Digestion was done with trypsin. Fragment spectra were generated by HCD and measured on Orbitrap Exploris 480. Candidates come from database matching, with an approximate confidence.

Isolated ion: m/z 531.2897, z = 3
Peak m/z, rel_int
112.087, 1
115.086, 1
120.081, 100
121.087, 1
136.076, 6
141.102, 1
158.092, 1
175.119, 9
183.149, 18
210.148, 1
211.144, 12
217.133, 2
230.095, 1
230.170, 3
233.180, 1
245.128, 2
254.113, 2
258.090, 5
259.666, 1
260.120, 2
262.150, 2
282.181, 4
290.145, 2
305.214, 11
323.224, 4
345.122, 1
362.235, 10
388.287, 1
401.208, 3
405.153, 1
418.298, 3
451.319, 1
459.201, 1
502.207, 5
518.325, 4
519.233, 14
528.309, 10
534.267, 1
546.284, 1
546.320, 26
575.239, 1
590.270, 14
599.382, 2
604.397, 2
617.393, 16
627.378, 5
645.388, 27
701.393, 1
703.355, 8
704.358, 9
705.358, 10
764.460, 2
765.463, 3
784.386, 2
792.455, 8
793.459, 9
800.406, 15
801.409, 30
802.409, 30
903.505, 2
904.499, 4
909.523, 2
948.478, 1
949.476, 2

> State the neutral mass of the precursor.
From (m/z − 1.00728) × 3 we get 1590.847 Da.

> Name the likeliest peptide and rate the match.
[TMTpro]-GPSVFPLAPC[Carbamidomethyl]SR
Reliability: 99%

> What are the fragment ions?
112.087: imm. R-NH3, 120.081: imm. F, 158.092: y1-NH3, 175.119: y1, 183.149: internal PL-CO, 211.144: internal PL, 217.133: internal FP-CO, 230.095: internal PC[Carbamidomethyl]-CO, 245.128: internal FP, 258.090: internal PC[Carbamidomethyl], 260.120: y4²⁺, 262.150: y2, 282.181: internal PLA, 305.214: whole tag, 345.122: internal PC[Carbamidomethyl]S, 362.235: b1, 405.153: y3-NH3, 502.207: y4-NH3, 518.325: a3, 519.233: y4, 528.309: b3-H2O, 546.320: b3, 590.270: y5, 617.393: a4, 627.378: b4-H2O, 645.388: b4, 703.355: y6, 764.460: a5, 792.455: b5, 800.406: y7